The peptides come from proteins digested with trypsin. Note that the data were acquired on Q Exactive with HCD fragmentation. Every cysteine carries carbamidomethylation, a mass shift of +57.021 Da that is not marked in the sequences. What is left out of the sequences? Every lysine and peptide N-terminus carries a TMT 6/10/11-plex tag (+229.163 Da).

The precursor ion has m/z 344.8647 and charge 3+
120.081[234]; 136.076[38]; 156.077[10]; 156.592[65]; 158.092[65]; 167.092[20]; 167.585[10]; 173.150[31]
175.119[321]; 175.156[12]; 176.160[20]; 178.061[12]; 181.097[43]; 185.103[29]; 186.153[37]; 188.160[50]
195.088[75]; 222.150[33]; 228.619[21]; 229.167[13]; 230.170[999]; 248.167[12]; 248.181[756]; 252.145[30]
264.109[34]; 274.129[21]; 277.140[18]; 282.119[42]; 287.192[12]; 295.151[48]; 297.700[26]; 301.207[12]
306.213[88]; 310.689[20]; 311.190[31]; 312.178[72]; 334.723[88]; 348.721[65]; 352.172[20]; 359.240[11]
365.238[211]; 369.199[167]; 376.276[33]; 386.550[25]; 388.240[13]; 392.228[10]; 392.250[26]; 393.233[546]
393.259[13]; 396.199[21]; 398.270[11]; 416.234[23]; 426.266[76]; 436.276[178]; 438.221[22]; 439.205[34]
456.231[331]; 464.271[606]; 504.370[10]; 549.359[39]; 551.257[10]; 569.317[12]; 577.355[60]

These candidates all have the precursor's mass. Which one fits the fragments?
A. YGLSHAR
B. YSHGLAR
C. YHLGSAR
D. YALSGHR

Answer D: YALSGHR.

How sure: near certain
Fragment matches: 136.076: immonium Y, 156.592: y2++, 158.092: y1-NH3, 167.092: int(GH-CO), 175.119: y1, 185.103: y3++, 195.088: int(GH), 228.619: y4++, 230.170: cleaved tag, 264.109: int(SGH-H2O), 282.119: int(SGH), 295.151: y2-NH3, 312.178: y2, 352.172: y3-NH3, 365.238: a1, 369.199: y3, 393.233: b1, 436.276: a2, 438.221: y4-H2O, 439.205: y4-NH3, 456.231: y4, 464.271: b2, 549.359: a3, 569.317: y5, 577.355: b3